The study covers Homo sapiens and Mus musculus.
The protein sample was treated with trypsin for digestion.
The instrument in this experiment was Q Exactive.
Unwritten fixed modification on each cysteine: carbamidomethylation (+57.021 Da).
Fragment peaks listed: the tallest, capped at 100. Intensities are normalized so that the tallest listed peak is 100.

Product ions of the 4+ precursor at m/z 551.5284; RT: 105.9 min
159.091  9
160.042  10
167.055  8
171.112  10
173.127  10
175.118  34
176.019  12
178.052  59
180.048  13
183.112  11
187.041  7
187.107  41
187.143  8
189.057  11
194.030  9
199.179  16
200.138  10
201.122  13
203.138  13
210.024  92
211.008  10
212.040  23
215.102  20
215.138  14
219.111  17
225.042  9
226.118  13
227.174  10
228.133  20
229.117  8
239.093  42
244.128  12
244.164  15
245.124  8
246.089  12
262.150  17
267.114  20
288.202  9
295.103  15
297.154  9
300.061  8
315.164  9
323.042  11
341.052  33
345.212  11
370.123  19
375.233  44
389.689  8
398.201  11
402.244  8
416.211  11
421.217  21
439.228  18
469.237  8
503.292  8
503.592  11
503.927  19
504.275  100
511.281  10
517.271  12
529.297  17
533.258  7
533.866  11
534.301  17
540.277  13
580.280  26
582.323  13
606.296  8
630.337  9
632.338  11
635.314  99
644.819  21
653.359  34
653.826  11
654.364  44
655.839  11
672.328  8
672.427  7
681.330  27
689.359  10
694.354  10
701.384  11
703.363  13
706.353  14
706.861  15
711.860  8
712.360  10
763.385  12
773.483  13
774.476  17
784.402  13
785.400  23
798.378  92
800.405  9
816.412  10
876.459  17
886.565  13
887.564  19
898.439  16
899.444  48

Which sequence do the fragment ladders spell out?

The precursor sits at m/z 551.5284 with charge 4+, so the neutral mass is 2202.084 Da.

y series, read from the C-terminus, starting from water plus a proton (19.018):
y1 175.118: +156.100 = R
y2 262.150: +87.032 = S
y3 375.233: +113.083 = L/I
y4 504.275: +129.042 = E
y5 635.314: +131.039 = M
y6 798.378: +163.064 = Y
Spacing between the final y ion and MH+: 1404.71 = an open gap

b series, N-terminal residue first, counted from a proton (1.007):
b2 244.128: +243.121 = possibly D + K, or G + W, or R + S (order not shown)
b3 315.164: +71.036 = A
b4 416.211: +101.047 = T
b5 529.297: +113.086 = L/I
b6 630.337: +101.040 = T
b7 701.384: +71.047 = A
b8 816.412: +115.028 = D

Across the two ladders, b 816.412 to the complement of y 798.378: 589.31 = an open gap

Putting the steps together: (243.121 Da)ATLTAD(589.31 Da)YMELSR. This is not a full sequence. Read L as L or I.

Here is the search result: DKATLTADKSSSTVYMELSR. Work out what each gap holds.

DK accounts for the 243.121 gap (calc. 243.122).
KSSSTV accounts for the 589.31 gap (calc. 589.307).
Peptide mass: 2202.084 Da (calculated).

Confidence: very high
Identified fragments: y4 at 504.275 | y5 at 635.314 | y6 at 798.378 | y3 at 375.233 | y1 at 175.118 | b13-H2O²⁺ at 644.819 | b5 at 529.297 | y2 at 262.150 | b14²⁺ at 703.363 | b2-H2O at 226.118 | b2 at 244.128 | b4 at 416.211 | b13²⁺ at 653.826 | b4-H2O at 398.201 | b7 at 701.384 | b8 at 816.412 | y12²⁺ at 694.354 | b5-H2O at 511.281 | b6 at 630.337 | b3 at 315.164 | b3-H2O at 297.154 | b14³⁺ at 469.237 | y2-NH3 at 245.124